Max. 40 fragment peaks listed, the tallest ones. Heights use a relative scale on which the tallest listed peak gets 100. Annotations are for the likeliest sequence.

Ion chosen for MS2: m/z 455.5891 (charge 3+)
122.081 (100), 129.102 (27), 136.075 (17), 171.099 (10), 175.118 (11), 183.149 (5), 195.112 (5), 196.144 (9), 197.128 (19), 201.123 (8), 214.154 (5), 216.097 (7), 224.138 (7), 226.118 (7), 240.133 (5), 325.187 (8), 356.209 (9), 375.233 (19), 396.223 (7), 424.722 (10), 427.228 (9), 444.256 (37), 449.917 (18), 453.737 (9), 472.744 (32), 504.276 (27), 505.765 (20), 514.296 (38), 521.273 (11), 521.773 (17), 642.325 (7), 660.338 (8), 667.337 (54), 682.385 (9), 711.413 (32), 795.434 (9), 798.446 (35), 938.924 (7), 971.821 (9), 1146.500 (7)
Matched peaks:
ion	m/z
y1+ +R	175.118
y3+ +IS	375.233
y4+ +E	504.276
y5+ +Y	667.337
y6+ +K	795.434
y8++ +SQ	505.765
y7-NH3++	453.737
b2-H2O+	224.138
a2+	214.154
prec-NH3+++	449.917
imm Y	136.075
Matches:
  QILSQKYEISR | 99%
PTMs: none
Formula: C60H101N17O19
Explained intensity: 29%
Backbone bonds with an ion: 6 of 10
Neutral mass: 1363.745 Da
Stretches of unproven order: Q1-L3, S4-Q5, I9-S10

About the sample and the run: Species: Spironucleus salmonicida. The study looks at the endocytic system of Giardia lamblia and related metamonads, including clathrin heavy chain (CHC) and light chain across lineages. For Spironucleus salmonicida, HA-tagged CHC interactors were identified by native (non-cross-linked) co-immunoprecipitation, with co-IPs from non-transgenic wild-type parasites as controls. Experimental condition: extract: native anti-HA co-immunoprecipitation eluate. For digestion, trypsin was used. Acquired on Orbitrap Fusion Lumos.